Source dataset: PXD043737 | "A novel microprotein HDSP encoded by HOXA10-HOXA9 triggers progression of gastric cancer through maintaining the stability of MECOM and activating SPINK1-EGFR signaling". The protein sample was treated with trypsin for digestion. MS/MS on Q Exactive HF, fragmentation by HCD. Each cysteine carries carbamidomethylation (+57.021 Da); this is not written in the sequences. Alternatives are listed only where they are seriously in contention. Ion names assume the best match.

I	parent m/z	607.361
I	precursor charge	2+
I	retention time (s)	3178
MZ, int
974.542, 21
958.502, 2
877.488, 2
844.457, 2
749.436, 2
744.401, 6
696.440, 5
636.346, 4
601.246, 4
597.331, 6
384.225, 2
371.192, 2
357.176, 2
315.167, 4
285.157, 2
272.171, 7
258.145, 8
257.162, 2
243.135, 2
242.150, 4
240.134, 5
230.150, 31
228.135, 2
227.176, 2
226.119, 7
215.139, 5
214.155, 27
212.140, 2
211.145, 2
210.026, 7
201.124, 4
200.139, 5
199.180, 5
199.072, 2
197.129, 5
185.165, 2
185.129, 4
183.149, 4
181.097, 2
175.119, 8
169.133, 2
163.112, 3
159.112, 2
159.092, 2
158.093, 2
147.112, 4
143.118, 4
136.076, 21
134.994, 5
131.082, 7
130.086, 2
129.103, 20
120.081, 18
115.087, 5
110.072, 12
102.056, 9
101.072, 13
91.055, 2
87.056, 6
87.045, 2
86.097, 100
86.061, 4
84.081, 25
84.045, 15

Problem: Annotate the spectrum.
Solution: 175.119 = y1 +R; 272.171 = y2 +P; 258.145 = b2 +KE; 597.331 = b5 +PNK; 744.401 = b6 +F; 158.093 = y1-NH3; 240.134 = b2-H2O; 230.150 = a2; 84.045 = E-H2O immonium; 84.081 = K-NH3 immonium; 87.056 = N immonium; 102.056 = E immonium; 120.081 = F immonium

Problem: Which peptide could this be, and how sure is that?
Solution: KEPNKFVVPR [very likely]

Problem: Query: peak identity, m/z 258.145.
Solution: The signal at m/z 258.145 is annotated b2: the first 2 residues (KE), charge 1+.

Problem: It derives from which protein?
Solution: Glycogen phosphorylase, muscle form (PYGM, P00489, Oryctolagus cuniculus), residues 593 to 602.

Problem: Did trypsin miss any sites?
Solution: 2; cleavage was missed after K1 and K5.

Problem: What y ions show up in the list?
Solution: y1 and y2.